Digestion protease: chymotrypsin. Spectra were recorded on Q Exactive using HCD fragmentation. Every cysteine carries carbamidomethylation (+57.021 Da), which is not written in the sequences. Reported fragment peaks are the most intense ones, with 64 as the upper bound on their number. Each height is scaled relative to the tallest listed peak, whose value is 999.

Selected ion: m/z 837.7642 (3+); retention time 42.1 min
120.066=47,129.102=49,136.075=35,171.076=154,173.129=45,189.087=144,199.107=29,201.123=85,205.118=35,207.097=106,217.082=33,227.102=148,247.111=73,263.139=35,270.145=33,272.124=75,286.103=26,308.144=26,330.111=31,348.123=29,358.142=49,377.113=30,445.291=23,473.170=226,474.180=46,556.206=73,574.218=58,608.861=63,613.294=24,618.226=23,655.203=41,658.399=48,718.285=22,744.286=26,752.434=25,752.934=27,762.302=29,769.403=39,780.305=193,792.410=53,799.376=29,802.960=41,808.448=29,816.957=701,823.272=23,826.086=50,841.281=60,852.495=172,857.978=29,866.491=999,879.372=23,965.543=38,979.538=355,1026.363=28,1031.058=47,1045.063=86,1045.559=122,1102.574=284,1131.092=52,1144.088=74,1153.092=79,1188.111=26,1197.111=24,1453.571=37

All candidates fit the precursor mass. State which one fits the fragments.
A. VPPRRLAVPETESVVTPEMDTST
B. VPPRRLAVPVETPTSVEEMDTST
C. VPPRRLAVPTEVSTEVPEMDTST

C fits best. Matching b and y ions: 11 for A, 9 for B and 15 for C.

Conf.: 99%
Peak assignments: y1 = 120.066, y2 = 207.097, y3 = 308.144, y7 = 780.305, y8 = 879.372, b8^2+ = 445.291, b11^2+ = 608.861, b12^2+ = 658.399, b14^2+ = 752.434, b15^2+ = 816.957, b16^2+ = 866.491, b18^2+ = 979.538, b19^2+ = 1045.063, b20^2+ = 1102.574, b21^2+ = 1153.092, y2-H2O = 189.087, y7-H2O = 762.302, b15-NH3^2+ = 808.448, b16-NH3^2+ = 857.978, b21-H2O^2+ = 1144.088, b22-NH3^2+ = 1188.111, internal PT = 199.107, internal DT = 217.082, internal PE = 227.102, internal MDT-H2O = 330.111, internal MDT = 348.123, internal PEM = 358.142, internal PEMD = 473.170, internal PEMDT = 574.218, b14^2+ 13C = 752.934, b19^2+ 13C = 1045.559